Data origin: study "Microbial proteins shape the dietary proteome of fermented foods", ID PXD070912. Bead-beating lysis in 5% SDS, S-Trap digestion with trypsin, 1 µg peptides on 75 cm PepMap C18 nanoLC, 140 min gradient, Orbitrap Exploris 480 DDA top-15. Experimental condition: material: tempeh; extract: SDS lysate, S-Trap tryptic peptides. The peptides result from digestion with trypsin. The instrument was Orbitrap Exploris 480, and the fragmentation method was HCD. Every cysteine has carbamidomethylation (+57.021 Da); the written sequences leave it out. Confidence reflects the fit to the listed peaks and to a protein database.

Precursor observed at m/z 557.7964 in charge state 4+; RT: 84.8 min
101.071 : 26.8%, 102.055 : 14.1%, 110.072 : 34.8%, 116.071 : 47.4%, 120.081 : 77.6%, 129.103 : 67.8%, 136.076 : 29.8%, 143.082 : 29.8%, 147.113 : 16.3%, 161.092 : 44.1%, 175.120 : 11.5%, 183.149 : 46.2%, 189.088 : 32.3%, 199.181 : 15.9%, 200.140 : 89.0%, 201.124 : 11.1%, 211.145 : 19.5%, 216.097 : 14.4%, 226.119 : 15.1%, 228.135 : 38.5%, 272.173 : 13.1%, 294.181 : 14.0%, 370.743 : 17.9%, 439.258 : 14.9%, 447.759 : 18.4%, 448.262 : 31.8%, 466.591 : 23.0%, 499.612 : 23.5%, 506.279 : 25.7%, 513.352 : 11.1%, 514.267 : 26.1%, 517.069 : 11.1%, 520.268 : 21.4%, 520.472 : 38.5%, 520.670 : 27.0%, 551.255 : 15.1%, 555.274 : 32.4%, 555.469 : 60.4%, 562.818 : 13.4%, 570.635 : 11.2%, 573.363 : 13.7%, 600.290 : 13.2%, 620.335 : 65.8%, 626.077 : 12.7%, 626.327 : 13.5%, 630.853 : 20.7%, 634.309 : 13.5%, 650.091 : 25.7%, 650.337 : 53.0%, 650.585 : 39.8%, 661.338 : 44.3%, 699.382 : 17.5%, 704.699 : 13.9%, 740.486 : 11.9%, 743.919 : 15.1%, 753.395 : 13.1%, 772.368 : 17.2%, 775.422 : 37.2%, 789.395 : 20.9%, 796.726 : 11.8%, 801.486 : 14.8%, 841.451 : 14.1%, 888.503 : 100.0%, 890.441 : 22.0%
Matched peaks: immonium Q (101.07), immonium F (120.08), y1-H2O (129.10), immonium Y (136.08), y1 (147.11), b2-H2O (226.12), y2 (294.18), int(PLLD) (439.26), b10++ (506.28), y4 (514.27), b11++ (562.82), b12++ (620.34), y5 (661.34), y6-NH3 (772.37), b15-H2O++ (775.42), y6 (789.40), y7 (890.44)
Top hit: DKATADKAPLLDVTQFGYFK
Estimated confidence: 0.90
Modified residues: none | Formula: C103H158N24O31 | Explained intensity: 30% | Cleavages seen: 9 of 19 | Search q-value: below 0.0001 | Neutral mass: 2227.156 Da | Order taken from the database: D1-L10, G17-Y18